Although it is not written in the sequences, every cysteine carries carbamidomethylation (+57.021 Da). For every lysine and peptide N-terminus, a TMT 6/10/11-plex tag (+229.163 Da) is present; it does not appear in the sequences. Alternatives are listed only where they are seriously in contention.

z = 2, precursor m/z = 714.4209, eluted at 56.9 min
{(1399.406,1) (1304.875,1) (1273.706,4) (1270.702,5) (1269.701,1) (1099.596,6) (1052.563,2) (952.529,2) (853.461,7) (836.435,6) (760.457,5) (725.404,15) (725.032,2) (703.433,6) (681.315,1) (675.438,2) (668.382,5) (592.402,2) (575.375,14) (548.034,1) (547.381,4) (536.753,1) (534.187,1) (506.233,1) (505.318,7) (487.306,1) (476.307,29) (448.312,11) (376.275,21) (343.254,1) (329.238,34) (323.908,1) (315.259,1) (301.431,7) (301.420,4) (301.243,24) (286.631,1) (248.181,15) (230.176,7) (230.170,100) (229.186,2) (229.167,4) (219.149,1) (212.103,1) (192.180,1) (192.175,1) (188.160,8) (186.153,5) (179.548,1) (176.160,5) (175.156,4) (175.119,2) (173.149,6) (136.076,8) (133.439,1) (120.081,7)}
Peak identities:
| m/z | ion |
|---|---|
| 376.275 | y1 +K |
| 505.318 | y2 +E |
| 668.382 | y3 +Y |
| 725.404 | y4 +G |
| 853.461 | y5 +Q |
| 952.529 | y6 +V |
| 1099.596 | y7 +F |
| 329.238 | b1 +V |
| 476.307 | b2 +F |
| 575.375 | b3 +V |
| 703.433 | b4 +Q |
| 760.457 | b5 +G |
| 1052.563 | b7 +YE |
| 487.306 | y2-18 |
| 836.435 | y5-17 |
| 301.243 | a1 |
| 448.312 | a2 |
| 547.381 | a3 |
| 675.438 | a4 |
| 120.081 | imm(F) |
| 136.076 | imm(Y) |
| 230.170 | tag ion |
Rank 1: VFVQGYEK (99%)
Modified residues: only the fixed ones; Calculated mass: 1426.8226 Da; Error: +3.3 ppm; Explained intensity: 75%; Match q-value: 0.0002; Source protein: Tyrosine--tRNA ligase, cytoplasmic (Yars1, Q91WQ3); Protein positions: 467-474; Species: Mus musculus; Observed mass: 1426.827 Da; Order not fixed by the main ion series: none

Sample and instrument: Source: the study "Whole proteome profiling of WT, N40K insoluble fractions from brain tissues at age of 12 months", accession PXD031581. In terms of species, the sample is from Mus musculus. Conditions of this sample: run type: fraction series; material: hippocampus; time: 12 months of age; extract: RIPA-insoluble fraction (8 M urea, 2% SDS); tmt mix: wild type and N40K transgenic; fraction: 25. Digestion enzyme: trypsin. MS2 spectra: HCD, acquired on Q Exactive HF.